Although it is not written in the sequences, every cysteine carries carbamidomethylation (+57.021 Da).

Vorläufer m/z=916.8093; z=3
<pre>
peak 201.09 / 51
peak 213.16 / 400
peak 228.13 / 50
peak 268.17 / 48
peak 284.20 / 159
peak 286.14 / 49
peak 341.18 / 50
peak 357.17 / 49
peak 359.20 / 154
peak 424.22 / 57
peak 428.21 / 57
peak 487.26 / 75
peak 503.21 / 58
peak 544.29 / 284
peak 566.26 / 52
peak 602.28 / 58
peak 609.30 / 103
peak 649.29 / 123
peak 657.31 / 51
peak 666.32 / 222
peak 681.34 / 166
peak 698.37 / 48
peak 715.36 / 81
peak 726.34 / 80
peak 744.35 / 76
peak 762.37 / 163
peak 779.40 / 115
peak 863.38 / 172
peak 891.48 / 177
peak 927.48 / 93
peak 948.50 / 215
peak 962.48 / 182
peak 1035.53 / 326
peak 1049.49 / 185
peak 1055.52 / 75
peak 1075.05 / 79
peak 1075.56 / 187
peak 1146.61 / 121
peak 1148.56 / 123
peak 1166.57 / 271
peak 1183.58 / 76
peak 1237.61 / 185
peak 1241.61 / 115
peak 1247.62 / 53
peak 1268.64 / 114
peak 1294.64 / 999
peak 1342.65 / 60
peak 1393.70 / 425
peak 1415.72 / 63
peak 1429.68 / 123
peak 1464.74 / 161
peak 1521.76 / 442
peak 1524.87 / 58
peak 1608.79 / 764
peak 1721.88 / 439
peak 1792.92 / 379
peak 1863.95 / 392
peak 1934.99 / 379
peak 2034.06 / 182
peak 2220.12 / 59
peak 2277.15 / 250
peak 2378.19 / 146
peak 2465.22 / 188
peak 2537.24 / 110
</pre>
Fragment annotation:
mz,ion
359.20,y3 +PSR
487.26,y5 +GA
544.29,y6 +G
681.34,y7 +H
891.48,y9 +PL
948.50,y10 +G
1035.53,y11 +S
1166.57,y12 +M
1237.61,y13 +A
1294.64,y14 +G
1393.70,y15 +V
1464.74,y16 +A
1521.76,y17 +G
1608.79,y18 +S
1721.88,y19 +L
1792.92,y20 +A
1863.95,y21 +A
1934.99,y22 +A
2034.06,y23 +V
1075.05,y24^2+ +D
2220.12,y25 +A
2277.15,y26 +G
2378.19,y27 +T
2465.22,y28 +S
1268.64,y29^2+ +A
213.16,b2 +VI
284.20,b3 +A
715.36,b8
1148.56,y12-18
228.13,internal-GAV
268.17,internal-GPL
286.14,internal-ADV
357.17,internal-ADVA
Top hit: VIASTGADVAAALSGAVGAMSGPLHGGAPSR (firm)
Mods: none; Formula: C116H194N36O39S; Monoisotopic mass: 2747.4025 Da; Matched intensity: 73%; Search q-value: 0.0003; Neutral mass: 2747.406 Da; Residues the ladder does not order: V1-I2, P23-L24, G27-A28, P29-R31

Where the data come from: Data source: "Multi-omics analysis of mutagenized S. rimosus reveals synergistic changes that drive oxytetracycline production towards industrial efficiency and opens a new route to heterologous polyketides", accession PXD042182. Sample species: Streptomyces rimosus subsp. rimosus. Conditions of this sample: material: cells. Proteins were cut into peptides with trypsin. Recorded on Q Exactive HF. The software merged each recognised isotope cluster into one peak at charge 1.